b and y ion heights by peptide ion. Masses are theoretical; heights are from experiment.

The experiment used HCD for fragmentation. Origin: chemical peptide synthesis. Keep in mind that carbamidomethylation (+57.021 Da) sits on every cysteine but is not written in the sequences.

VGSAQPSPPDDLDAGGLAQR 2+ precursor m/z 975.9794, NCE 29
[
157.097 3 <b2>
175.119 4 <y1>
244.129 8 <b3>
303.178 2 <y2>
315.166 9 <b4>
374.215 4 <y3>
443.225 18 <b5>
540.278 2 <b6>
544.320 1 <y5>
601.342 6 <y6>
614.302 2 <y12^2>
627.310 10 <b7>
662.828 82 <y13^2>
672.379 18 <y7>
706.344 3 <y14^2>
754.871 26 <y15^2>
787.406 6 <y8>
818.900 3 <y16^2>
897.935 1 <y18^2>
900.490 12 <y9>
1015.517 9 <y10>
1130.544 4 <y11>
1227.596 13 <y12>
1324.649 55 <y13>
1411.681 12 <y14>
1508.734 100 <y15>
]

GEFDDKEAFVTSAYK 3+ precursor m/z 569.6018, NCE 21
[
187.071 25 <b2>
285.150 5 <y5^2>
310.176 2 <y2>
334.140 3 <b3>
334.684 8 <y6^2>
381.213 3 <y3>
408.219 8 <y7^2>
411.169 1 <b7^2>
446.688 7 <b8^2>
468.245 11 <y4>
508.258 2 <y9^2>
520.222 10 <b9^2>
569.293 57 <y5>
569.756 6 <b10^2>
572.306 1 <y10^2>
620.280 3 <b11^2>
629.819 8 <y11^2>
668.361 27 <y6>
687.333 23 <y12^2>
760.867 100 <y13^2>
815.430 10 <y7>
821.331 4 <b7>
886.467 2 <y8>
892.368 15 <b8>
1039.437 17 <b9>
1138.505 2 <b10>
]

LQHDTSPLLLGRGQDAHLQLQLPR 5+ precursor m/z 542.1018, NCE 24
[
242.150 2 <b2>
272.172 2 <y2>
298.145 2 <b5^2>
341.661 7 <b6^2>
379.209 1 <b3>
385.256 2 <y3>
390.188 23 <b7^2>
446.730 12 <b8^2>
502.804 2 <y8^2>
503.272 10 <b9^2>
513.314 2 <y4>
530.294 36 <y14^3>
538.322 18 <y9^2>
559.814 2 <b10^2>
567.988 68 <y15^3>
595.283 3 <b5>
595.836 1 <y10^2>
605.683 100 <y16^3>
626.398 2 <y5>
643.378 21 <y17^3>
675.729 37 <y18^3>
682.315 19 <b6>
704.739 2 <y19^3>
754.457 2 <y6>
779.368 1 <b7>
867.541 2 <y7>
892.452 9 <b8>
1005.536 2 <b9>
]

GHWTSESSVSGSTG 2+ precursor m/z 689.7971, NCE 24
[
177.087 100 <y2>
195.088 34 <b2>
381.167 24 <b3>
408.173 52 <y5>
482.215 30 <b4>
507.241 22 <y6>
529.731 61 <b10^2>
601.757 24 <b12^2>
652.281 29 <b13^2>
681.305 66 <y8>
698.289 25 <b6>
971.422 49 <b9>
1058.454 52 <b10>
1115.475 41 <b11>
1184.507 26 <y12>
1202.507 51 <b12>
]

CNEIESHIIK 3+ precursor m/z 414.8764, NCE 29
[
147.113 100 <y1>
187.144 10 <y3^2>
255.674 18 <y4^2>
260.197 37 <y2>
275.081 24 <b2>
299.190 37 <y5^2>
363.711 18 <y6^2>
373.281 31 <y3>
404.123 32 <b3>
420.253 16 <y7^2>
435.674 25 <b7^2>
484.774 5 <y8^2>
510.340 18 <y4>
517.208 11 <b4>
541.796 3 <y9^2>
597.372 53 <y5>
726.414 71 <y6>
839.499 18 <y7>
870.341 3 <b7>
]